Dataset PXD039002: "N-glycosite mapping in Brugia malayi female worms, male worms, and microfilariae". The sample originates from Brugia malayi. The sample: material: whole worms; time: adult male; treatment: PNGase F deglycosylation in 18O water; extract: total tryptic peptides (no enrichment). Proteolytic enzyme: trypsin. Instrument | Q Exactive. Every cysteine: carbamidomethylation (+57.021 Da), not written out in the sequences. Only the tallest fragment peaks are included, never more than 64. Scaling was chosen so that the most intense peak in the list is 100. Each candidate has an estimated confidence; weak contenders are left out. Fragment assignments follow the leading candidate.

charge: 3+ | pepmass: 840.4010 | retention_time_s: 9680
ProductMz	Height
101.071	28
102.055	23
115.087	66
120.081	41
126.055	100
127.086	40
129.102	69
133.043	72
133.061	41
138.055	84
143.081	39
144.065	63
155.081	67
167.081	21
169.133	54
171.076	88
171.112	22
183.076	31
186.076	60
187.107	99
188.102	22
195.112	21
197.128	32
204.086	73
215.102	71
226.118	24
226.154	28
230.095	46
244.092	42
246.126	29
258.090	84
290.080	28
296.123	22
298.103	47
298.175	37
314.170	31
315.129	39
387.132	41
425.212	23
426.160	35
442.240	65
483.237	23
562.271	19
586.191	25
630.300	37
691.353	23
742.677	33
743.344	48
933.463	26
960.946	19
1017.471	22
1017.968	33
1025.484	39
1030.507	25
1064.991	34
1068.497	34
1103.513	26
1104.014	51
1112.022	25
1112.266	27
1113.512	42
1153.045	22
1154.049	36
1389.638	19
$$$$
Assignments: 691.35 (y6); 1017.47 (y18++); 1103.51 (y20++); 1153.05 (y21++); 215.10 (b2); 314.17 (b3); 187.11 (a2); 102.06 (immonium E); 120.08 (immonium F); 133.04 (immonium C(cam)); 1017.97 (y18++ isotope); 1104.01 (y20++ isotope)
Likeliest peptide: DVVATNFFDGFKDTAAEACTAIR
Confidence in the match: 60%
Precursor neutral mass: 2518.181 Da